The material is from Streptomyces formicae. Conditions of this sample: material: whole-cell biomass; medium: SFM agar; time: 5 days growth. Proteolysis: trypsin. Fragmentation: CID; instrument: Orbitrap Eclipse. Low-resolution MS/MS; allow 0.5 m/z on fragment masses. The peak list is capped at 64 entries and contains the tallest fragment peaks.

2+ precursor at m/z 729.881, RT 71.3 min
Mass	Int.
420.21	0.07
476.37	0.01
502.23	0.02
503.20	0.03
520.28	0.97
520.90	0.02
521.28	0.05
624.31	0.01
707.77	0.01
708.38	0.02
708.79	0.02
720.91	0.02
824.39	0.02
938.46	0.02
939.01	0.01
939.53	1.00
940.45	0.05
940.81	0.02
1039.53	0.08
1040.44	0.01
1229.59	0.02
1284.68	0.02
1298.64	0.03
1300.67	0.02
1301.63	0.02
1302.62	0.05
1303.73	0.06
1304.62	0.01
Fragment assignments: y4 = 520.28 | y9 = 1039.53 | b1 +[+304.2071]-D = 420.21 | b3 +GF = 624.31 | b5 +TV = 824.39 | b6 +D = 939.53 | b9 +PTF = 1284.68 | y4-H2O = 502.23 | y4-NH3 = 503.20 | b6 M+1 = 940.45 | y9 M+1 = 1040.44
Top hit: [+304.2071]-DGFTVDPTFR
Confidence: 99%
Formula: C60[13C]7H100N14[15N]2O20; Monoisotopic mass: 1457.7475 Da; Protein: Glutathione hydrolase proenzyme (KY5_6696, A0A291QJS0); Location: 162-171; Taxon: Streptomyces formicae; Residues whose order the peaks leave open: G2-F3, T4-V5, P7-F9